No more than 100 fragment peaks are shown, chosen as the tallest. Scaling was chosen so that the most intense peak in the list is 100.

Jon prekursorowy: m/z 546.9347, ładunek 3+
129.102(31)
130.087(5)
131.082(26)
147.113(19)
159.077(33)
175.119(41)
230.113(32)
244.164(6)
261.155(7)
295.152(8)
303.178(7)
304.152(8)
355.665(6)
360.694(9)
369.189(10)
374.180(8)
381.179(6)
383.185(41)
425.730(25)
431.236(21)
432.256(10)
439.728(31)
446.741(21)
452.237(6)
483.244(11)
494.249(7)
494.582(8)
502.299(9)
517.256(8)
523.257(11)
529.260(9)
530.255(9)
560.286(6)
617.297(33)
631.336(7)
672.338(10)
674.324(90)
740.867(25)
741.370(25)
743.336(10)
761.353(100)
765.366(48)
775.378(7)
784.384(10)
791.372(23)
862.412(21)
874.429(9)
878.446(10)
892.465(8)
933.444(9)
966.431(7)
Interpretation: ASHRPSELSGGEQQR 99%
Elemental formula: C65H107N25O25; Calculated mass: 1637.7870 Da; Precursor mass error: -2.9 ppm; Matched intensity: 68%; Backbone bonds with an ion: 12 of 14; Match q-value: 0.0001; Precursor neutral mass: 1637.782 Da
Peak annotations: 175.119 [y1], 303.178 [y2], 431.236 [y3], 560.286 [y4], 617.297 [y5], 674.324 [y6], 761.353 [y7], 381.179 [y7++], 874.429 [y8], 672.338 [y12++], 740.867 [y13++], 494.249 [y13+++], 784.384 [y14++], 523.257 [y14+++], 159.077 [b2], 452.237 [b4], 765.366 [b7], 383.185 [b7++], 878.446 [b8], 439.728 [b8++], 483.244 [b9++], 743.336 [y7-H2O], 775.378 [y14-H2O++], 374.180 [b7-H2O++], 131.082 [a2], 494.582 [y13+++ isotope], 741.370 [y13++ isotope]

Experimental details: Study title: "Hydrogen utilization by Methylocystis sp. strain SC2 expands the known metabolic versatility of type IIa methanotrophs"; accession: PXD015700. Material from Methylocystis hydrogenophila was analysed. Conditions of this sample: strain: SC2; material: cells. The sample was digested using trypsin. Acquired on Q Exactive.